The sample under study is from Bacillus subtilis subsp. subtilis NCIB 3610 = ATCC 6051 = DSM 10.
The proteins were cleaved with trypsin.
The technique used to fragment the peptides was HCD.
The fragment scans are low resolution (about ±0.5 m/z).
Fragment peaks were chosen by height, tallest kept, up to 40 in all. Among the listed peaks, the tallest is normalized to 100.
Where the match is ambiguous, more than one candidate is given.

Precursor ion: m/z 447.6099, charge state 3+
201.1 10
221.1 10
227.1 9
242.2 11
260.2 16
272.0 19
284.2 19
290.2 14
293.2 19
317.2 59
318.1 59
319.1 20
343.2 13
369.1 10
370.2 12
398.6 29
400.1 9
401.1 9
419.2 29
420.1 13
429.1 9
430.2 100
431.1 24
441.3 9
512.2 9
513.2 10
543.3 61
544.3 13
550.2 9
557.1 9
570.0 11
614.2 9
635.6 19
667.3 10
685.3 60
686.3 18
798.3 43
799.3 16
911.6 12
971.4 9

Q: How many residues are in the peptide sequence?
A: A total of 13 residues.

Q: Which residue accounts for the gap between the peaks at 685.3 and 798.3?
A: Subtraction gives 113.0, which matches the residue mass of leucine or isoleucine (L/I) (113.1).

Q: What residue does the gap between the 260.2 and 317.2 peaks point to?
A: The peaks are 57.0 apart, matching glycine (G) with residue mass 57.0.

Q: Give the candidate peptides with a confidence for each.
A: AGLKAEDIIIGLK, 99%

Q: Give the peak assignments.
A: 430.2 -> y4, 543.3 -> y5, 685.3 -> b7, 317.2 -> y3, 798.3 -> b8, 431.1 -> y4 isotope, 635.6 -> y12^2+, 686.3 -> b7 isotope, 799.3 -> b8 isotope, 260.2 -> y2, 544.3 -> y5 isotope, 343.2 -> b7^2+, 370.2 -> b4, 911.6 -> b9, 242.2 -> b3 or y2-H2O, 667.3 -> b7-H2O, 221.1 -> b5^2+, 513.2 -> b10^2+, 550.2 -> y10^2+, 971.4 -> y9, 441.3 -> b5